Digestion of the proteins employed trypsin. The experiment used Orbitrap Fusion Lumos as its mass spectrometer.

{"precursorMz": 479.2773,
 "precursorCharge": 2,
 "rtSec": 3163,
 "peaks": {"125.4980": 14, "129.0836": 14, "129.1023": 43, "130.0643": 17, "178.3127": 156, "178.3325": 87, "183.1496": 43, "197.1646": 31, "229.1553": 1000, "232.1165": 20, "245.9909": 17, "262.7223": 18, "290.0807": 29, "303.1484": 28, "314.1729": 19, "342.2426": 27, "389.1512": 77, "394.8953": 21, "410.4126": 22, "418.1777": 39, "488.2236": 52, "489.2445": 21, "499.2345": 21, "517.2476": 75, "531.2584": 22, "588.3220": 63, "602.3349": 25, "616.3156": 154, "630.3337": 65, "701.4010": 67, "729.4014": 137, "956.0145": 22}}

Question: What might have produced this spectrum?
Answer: KC(pam)DVVLPL
ID confidence: high

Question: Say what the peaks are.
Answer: 229.1553 is y2; 290.0807 is internal-C(pam)D; 303.1484 is b2; 314.1729 is internal-DVV; 342.2426 is y3; 389.1512 is internal-C(pam)DV; 418.1777 is b3; 488.2236 is internal-C(pam)DVV; 499.2345 is b4-H2O; 517.2476 is b4; 588.3220 is a5; 616.3156 is b5; 701.4010 is a6; 729.4014 is b6

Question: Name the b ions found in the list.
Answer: b2, b3, b4, b5 and b6.

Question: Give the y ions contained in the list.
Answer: y2 and y3.

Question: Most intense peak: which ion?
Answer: The peak at m/z 229.1553 is assigned to y2, which represents the last 2 residues (PL), charge 1+.

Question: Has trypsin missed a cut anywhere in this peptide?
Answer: Number missed: 1, directly after K1.